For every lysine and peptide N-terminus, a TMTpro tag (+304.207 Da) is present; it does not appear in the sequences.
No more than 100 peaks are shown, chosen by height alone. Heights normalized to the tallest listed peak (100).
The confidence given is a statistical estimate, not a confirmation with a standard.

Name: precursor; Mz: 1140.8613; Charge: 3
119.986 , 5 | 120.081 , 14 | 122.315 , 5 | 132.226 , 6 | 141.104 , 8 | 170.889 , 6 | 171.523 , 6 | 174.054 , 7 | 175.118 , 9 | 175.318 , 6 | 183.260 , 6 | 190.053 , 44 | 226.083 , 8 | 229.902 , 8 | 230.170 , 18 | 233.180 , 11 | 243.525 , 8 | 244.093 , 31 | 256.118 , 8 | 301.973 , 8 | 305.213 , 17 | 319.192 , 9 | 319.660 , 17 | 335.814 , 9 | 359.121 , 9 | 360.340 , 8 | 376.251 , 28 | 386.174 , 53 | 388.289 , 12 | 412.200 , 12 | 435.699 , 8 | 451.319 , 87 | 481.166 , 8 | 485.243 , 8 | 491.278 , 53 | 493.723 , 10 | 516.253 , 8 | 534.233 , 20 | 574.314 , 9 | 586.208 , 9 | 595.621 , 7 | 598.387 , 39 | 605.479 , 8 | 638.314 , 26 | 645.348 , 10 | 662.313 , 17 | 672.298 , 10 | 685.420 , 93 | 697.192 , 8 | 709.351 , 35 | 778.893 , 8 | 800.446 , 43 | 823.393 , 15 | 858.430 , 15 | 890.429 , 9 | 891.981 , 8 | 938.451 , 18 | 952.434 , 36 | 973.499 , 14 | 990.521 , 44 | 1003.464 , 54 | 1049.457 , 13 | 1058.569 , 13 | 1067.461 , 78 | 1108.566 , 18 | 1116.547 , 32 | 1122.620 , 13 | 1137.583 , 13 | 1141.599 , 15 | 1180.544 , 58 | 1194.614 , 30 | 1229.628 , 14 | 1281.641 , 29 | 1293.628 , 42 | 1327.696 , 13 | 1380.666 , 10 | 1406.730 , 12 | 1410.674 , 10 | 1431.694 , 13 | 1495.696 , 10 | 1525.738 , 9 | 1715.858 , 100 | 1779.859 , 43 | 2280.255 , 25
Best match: ADM[Oxidation]ANEDLLSDGTNENESGFW[Trp->Kynurenin]DSFK - 0.90
PTMs: oxidation on M3 and oxidation to kynurenine on W21; Calculated mass: 3419.5597 Da; Bonds covered: 20 of 24; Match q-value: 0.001
Matched peaks: immonium F 120.081, internal NE-H2O 226.083, internal NE 244.093, intact tag 305.213, internal NED 359.121, b1 376.251, y1 451.319, b2 491.278, b3-CH4SO 574.314, y2 598.387, b3 638.314, b4-CH4SO 645.348, y3 685.420, b4 709.351, y4 800.446, b5 823.393, b6 952.434, y5-NH3 973.499, y5 990.521, b7-CH4SO 1003.464, b7-H2O 1049.457, b7 1067.461, b8-CH4SO 1116.547, y6 1137.583, b8 1180.544, y7 1194.614, b9-CH4SO 1229.628, y8 1281.641, b9 1293.628, b10 1380.666, y9 1410.674, b11-CH4SO 1431.694, b11 1495.696

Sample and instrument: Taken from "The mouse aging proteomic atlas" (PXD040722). Sample origin: Mus musculus. Proteolysis: trypsin. Source instrument: Orbitrap Fusion Lumos.